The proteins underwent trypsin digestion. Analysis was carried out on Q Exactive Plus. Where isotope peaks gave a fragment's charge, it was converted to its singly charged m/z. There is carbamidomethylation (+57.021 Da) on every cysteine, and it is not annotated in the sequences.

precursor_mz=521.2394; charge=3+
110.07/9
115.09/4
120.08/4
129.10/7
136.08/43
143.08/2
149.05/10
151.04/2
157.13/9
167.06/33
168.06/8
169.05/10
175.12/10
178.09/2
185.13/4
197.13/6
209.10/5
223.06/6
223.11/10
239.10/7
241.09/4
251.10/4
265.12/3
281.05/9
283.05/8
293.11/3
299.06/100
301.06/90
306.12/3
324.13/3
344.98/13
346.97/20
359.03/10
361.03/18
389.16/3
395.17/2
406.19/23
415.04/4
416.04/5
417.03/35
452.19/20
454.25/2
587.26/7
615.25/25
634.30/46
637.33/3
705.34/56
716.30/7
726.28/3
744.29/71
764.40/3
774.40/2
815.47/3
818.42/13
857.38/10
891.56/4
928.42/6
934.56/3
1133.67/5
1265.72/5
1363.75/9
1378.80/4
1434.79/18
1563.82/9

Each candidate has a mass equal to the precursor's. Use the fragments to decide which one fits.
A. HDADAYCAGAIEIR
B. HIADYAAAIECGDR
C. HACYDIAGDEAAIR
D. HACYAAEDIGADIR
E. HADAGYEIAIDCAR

Selected: E, HADAGYEIAIDCAR. Matched b and y fragment ions: 2 for A, 1 for B, 2 for C, 2 for D and 13 for E.

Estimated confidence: 99%
Ion assignments: 175.12 (y1), 406.19 (y3), 634.30 (y5), 705.34 (y6), 818.42 (y7), 209.10 (b2), 324.13 (b3), 395.17 (b4), 452.19 (b5), 615.25 (b6), 744.29 (b7), 857.38 (b8), 928.42 (b9), 389.16 (y3-NH3), 306.12 (b3-H2O), 726.28 (b7-H2O), 587.26 (a6), 716.30 (a7), 110.07 (immonium H), 136.08 (immonium Y)